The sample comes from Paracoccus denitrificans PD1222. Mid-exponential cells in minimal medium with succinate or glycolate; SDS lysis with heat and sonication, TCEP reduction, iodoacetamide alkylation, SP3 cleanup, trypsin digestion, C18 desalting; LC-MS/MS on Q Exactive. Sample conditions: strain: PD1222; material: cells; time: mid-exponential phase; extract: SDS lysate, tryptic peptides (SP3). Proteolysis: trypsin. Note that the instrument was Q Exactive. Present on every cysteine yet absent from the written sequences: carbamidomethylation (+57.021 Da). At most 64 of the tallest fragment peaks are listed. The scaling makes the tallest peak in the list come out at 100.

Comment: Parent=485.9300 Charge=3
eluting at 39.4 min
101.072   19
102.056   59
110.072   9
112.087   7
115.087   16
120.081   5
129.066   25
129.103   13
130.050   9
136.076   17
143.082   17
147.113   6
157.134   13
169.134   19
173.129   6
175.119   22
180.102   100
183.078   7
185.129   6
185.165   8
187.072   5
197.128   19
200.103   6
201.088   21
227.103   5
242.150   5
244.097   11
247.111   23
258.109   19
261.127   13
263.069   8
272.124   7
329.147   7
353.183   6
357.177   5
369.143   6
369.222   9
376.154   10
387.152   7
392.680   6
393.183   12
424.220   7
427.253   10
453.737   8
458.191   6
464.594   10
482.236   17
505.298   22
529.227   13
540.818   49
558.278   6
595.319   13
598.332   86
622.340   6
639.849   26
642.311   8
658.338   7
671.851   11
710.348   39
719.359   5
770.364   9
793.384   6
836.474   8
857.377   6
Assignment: LM(ox)DAGVTINRPPR 99%
Modified residues: oxidation on M2
Calculated mass: 1454.7664 Da
Error: +1.2 ppm
Matched intensity: 32%
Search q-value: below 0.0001
Species: Paracoccus denitrificans
Observed mass: 1454.768 Da
Identified fragments: 175.12 y_1 | 369.22 y_3 | 427.25 y_7^2 | 505.30 y_9^2 | 540.82 y_10^2 | 598.33 y_11^2 | 671.85 y_12^2 | 261.13 b_2 | 376.15 b_3 | 622.34 y_5-NH3 | 836.47 y_7-NH3 | 639.85 y_12-CH4SO^2 | 197.13 b_2-CH4SO | 464.59 p-CH4SO^3 | 112.09 imm(R-NH3)